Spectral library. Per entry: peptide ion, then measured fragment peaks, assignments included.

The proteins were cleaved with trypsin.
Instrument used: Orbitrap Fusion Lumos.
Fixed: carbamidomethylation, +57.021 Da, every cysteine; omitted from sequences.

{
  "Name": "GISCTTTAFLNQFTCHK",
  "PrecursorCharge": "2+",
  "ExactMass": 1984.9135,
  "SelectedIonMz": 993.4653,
  "peaks": [
  {"mz": 171.113, "intensity": 24, "ann": "b2+"},
  {"mz": 185.092, "intensity": 10},
  {"mz": 240.098, "intensity": 8},
  {"mz": 248.070, "intensity": 22, "ann": "int SC"},
  {"mz": 258.109, "intensity": 14},
  {"mz": 258.145, "intensity": 12, "ann": "b3+"},
  {"mz": 266.162, "intensity": 18, "ann": "y2-H2O+"},
  {"mz": 284.172, "intensity": 31, "ann": "y2+"},
  {"mz": 298.098, "intensity": 15, "ann": "int CH"},
  {"mz": 331.108, "intensity": 7},
  {"mz": 399.147, "intensity": 7, "ann": "int TCH"},
  {"mz": 414.145, "intensity": 7},
  {"mz": 426.194, "intensity": 8, "ann": "y3-H2O+"},
  {"mz": 432.156, "intensity": 9},
  {"mz": 444.203, "intensity": 43, "ann": "y3+"},
  {"mz": 485.210, "intensity": 8},
  {"mz": 545.251, "intensity": 52, "ann": "y4+"},
  {"mz": 674.303, "intensity": 10, "ann": "y5-H2O+"},
  {"mz": 692.321, "intensity": 49, "ann": "y5+"},
  {"mz": 785.351, "intensity": 7},
  {"mz": 802.369, "intensity": 7, "ann": "y6-H2O+"},
  {"mz": 803.355, "intensity": 25, "ann": "y6-NH3+"},
  {"mz": 806.335, "intensity": 8},
  {"mz": 820.378, "intensity": 20, "ann": "y6+"},
  {"mz": 901.390, "intensity": 7},
  {"mz": 916.414, "intensity": 7, "ann": "y7-H2O+"},
  {"mz": 917.399, "intensity": 21, "ann": "y7-NH3+"},
  {"mz": 934.423, "intensity": 72, "ann": "y7+"},
  {"mz": 1030.484, "intensity": 7, "ann": "y8-NH3+"},
  {"mz": 1047.506, "intensity": 45, "ann": "y8+"},
  {"mz": 1066.477, "intensity": 9},
  {"mz": 1176.554, "intensity": 15, "ann": "y9-H2O+"},
  {"mz": 1194.573, "intensity": 100, "ann": "y9+"},
  {"mz": 1247.595, "intensity": 11, "ann": "y10-H2O+"},
  {"mz": 1265.614, "intensity": 70, "ann": "y10+"},
  {"mz": 1348.643, "intensity": 10, "ann": "y11-H2O+"},
  {"mz": 1366.663, "intensity": 61, "ann": "y11+"},
  {"mz": 1449.689, "intensity": 10, "ann": "y12-H2O+"},
  {"mz": 1467.708, "intensity": 50, "ann": "y12+"},
  {"mz": 1568.756, "intensity": 31, "ann": "y13+"}
]
}
Estimated probability: 99%